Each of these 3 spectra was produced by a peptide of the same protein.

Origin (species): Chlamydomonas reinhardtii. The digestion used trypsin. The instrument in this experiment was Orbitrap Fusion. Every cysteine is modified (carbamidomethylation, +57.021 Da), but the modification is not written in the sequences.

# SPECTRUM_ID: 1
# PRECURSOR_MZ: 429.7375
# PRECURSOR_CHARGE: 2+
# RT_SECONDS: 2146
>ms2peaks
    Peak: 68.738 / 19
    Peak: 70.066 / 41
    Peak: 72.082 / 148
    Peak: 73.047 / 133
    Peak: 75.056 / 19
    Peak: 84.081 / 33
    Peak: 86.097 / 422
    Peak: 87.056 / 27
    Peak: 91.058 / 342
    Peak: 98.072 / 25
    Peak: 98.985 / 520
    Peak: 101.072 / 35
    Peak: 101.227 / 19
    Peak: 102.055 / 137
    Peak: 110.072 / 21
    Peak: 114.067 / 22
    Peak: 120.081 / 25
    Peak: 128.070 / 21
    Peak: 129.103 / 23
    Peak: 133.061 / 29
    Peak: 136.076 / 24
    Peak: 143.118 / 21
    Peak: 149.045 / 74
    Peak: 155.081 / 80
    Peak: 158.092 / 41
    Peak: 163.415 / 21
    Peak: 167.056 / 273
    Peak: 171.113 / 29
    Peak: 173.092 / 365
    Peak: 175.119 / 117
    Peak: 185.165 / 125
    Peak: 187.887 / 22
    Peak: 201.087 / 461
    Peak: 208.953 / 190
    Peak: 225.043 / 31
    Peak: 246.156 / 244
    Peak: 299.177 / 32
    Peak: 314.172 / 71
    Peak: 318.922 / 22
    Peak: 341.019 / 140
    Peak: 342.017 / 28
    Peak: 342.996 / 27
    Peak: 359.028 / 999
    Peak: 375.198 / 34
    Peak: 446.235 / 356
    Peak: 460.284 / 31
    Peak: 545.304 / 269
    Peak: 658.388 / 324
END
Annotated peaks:
- 175.119: y1
- 246.156: y2
- 375.198: y3
- 446.235: y4
- 545.304: y5
- 658.388: y6
- 201.087: b2
- 314.172: b3
- 158.092: y1-NH3
- 173.092: a2
- 143.118: internal-VA-CO
- 171.113: internal-VA
- 72.082: immonium V
- 86.097: immonium L/I
- 102.055: immonium E
Hits:
1. AELVAEAR | 99%

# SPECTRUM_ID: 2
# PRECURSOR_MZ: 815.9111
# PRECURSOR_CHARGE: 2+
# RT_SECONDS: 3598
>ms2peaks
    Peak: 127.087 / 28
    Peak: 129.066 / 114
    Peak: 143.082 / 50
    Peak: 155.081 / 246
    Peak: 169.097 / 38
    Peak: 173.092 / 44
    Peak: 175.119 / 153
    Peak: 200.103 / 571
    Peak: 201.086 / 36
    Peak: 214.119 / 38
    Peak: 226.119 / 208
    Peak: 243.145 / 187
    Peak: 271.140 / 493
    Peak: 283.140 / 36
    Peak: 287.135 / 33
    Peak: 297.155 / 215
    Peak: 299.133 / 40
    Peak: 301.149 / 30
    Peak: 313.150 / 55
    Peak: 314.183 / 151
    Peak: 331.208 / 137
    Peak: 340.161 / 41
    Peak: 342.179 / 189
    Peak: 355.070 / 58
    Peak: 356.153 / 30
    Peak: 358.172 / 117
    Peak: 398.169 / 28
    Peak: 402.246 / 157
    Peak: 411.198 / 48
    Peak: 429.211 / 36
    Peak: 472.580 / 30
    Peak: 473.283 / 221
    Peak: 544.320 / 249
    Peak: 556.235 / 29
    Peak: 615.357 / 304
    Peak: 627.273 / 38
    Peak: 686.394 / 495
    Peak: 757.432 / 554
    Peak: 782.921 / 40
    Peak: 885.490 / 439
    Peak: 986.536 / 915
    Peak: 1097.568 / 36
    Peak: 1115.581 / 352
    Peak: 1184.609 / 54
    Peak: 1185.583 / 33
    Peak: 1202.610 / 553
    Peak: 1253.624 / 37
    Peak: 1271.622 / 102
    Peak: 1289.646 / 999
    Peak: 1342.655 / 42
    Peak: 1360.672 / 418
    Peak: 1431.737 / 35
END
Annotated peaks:
- 175.119: y1
- 331.208: y3
- 402.246: y4
- 473.283: y5
- 544.320: y6
- 615.357: y7
- 686.394: y8
- 757.432: y9
- 885.490: y10
- 986.536: y11
- 1115.581: y12
- 1202.610: y13
- 1289.646: y14
- 1360.672: y15
- 129.066: b2
- 200.103: b3
- 271.140: b4
- 342.179: b5
- 429.211: b6
- 314.183: y3-NH3
- 1097.568: y12-H2O
- 1184.609: y13-H2O
- 1185.583: y13-NH3
- 1271.622: y14-H2O
- 411.198: b6-H2O
- 627.273: b8-H2O
- 243.145: a4
- 143.082: internal-AA
- 214.119: internal-AAA
- 283.140: internal-TQA-H2O
- 301.149: internal-TQA
Hits:
1. GAAAASSETQAAAAAAGVR | 99%

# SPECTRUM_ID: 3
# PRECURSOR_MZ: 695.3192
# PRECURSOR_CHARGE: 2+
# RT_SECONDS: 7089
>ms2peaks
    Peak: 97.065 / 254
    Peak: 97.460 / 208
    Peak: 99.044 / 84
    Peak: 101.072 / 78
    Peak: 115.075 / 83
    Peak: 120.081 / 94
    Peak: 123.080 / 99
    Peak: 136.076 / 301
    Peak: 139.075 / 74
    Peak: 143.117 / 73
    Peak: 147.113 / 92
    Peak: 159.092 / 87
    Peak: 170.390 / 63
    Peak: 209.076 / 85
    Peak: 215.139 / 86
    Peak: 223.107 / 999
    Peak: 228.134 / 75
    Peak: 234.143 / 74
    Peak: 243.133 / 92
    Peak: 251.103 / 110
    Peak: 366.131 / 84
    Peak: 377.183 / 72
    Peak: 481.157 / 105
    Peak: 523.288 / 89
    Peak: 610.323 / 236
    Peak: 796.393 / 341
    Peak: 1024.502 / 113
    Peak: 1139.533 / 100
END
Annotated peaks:
- 147.113: y1
- 234.143: y2
- 523.288: y5
- 610.323: y6
- 796.393: y7
- 1024.502: y9
- 1139.533: y10
- 251.103: b2
- 366.131: b3
- 481.157: b4
- 223.107: a2
- 377.183: internal-SAFA
- 120.081: immonium F
- 136.076: immonium Y
- 159.092: immonium W
Hits:
1. SYDDIWSAFASK | 99%

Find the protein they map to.
Uncharacterized protein (CHLRE_12g554600v5, A0A2K3D5W9).

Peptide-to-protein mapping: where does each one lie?
SYDDIWSAFASK (54-65), GAAAASSETQAAAAAAGVR (319-337), AELVAEAR (352-359).

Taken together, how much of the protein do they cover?
That is 39 of 360 residues, so 11%.